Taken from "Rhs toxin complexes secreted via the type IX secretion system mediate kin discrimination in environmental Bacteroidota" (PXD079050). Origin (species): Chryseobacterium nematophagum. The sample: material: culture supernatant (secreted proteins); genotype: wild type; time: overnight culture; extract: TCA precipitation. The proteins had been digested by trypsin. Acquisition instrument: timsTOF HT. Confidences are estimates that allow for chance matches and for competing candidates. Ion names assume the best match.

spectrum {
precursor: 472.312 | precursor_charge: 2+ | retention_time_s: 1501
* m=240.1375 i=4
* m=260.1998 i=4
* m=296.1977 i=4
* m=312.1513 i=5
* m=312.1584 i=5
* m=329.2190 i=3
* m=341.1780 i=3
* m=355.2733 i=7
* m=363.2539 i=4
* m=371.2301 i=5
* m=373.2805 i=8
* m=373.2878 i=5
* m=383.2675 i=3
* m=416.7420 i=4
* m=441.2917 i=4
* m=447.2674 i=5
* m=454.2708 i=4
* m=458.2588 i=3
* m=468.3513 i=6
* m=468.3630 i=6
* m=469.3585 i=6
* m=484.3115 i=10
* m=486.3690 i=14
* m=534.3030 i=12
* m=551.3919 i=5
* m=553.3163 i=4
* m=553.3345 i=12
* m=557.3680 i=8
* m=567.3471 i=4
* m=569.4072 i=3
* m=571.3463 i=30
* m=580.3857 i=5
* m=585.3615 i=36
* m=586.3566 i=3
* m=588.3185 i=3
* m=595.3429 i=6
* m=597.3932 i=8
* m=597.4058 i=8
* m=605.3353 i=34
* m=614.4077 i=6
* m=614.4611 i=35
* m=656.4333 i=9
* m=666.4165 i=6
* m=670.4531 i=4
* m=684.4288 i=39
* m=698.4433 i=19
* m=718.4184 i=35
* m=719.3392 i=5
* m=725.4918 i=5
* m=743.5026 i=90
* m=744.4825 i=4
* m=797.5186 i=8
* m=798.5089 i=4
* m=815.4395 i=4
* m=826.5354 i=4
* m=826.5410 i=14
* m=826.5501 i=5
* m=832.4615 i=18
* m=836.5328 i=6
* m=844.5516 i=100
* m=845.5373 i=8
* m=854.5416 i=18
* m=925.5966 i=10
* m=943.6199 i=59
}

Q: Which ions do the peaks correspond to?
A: 260.20 is y2+ +IK, 373.28 is y3+ +I, 486.37 is y4+ +L, 614.46 is y5+ +K, 743.50 is y6+ +E, 844.55 is y7+ +T, 458.26 is b4+, 571.35 is b5+ +L, 684.43 is b6+ +I, 797.52 is b7+ +I, 355.27 is y3-H2O+, 725.49 is y6-H2O+, 363.25 is y6-H2O++, 826.54 is y7-H2O+, 312.16 is b3-H2O+, 553.33 is b5-H2O+, 666.42 is b6-H2O+, 656.43 is a6+, 943.62 is p+, 371.23 is internal-EKL, 484.31 is internal-EKLI

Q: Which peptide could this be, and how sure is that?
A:
* VTEKLIIK [high]

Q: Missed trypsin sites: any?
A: 1, after K4.